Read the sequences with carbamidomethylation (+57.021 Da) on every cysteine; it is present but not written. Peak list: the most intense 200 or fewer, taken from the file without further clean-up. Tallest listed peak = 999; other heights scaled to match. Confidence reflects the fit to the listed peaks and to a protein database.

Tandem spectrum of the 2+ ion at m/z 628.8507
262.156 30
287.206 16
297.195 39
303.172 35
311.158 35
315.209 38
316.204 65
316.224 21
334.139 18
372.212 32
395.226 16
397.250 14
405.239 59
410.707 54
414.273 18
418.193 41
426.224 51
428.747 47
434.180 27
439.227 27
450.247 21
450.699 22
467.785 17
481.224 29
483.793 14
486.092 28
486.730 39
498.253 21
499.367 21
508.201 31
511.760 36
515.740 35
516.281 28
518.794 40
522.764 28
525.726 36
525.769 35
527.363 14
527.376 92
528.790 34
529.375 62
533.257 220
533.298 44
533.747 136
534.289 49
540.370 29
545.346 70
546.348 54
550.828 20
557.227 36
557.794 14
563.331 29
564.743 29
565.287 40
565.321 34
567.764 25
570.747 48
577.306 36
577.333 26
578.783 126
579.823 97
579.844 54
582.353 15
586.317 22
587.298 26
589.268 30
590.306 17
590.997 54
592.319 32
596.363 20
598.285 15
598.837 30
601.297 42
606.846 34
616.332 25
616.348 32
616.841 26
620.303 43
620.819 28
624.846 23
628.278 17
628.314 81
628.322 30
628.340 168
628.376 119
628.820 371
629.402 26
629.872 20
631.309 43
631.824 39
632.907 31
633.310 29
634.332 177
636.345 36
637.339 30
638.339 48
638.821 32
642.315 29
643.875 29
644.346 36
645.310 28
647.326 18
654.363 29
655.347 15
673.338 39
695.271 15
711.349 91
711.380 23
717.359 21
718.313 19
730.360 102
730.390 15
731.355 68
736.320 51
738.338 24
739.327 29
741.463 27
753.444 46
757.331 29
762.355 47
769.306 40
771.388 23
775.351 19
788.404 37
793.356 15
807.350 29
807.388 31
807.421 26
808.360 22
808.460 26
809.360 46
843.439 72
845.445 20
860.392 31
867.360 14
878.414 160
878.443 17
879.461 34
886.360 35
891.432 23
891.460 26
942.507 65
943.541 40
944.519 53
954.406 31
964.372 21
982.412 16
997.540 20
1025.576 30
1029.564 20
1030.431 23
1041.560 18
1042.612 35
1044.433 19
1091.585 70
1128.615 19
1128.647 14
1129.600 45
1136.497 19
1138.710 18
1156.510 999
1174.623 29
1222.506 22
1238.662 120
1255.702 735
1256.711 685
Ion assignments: 673.34 y7, 730.36 y8, 843.44 y9, 942.51 y10, 1041.56 y11, 1128.62 y12, 414.27 b4, 527.36 b5, 808.46 b8, 297.20 b3-H2O, 397.25 b4-NH3, 287.21 a3
Proposed sequence: KSVVLGSHTGSGK (0.90)
Modifications: none
Precursor error: -1.3 ppm
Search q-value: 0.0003
Organism: Arabidopsis thaliana

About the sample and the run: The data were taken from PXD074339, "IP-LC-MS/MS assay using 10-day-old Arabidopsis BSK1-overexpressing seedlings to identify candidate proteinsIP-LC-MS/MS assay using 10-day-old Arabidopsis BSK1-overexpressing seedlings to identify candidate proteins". The sample derives from Arabidopsis thaliana. Sample details: material: seedlings; time: 10 days; extract: anti-GFP immunoprecipitation. Enzyme used for proteolysis: trypsin. Spectra were acquired by CID fragmentation; the instrument was timsTOF Pro.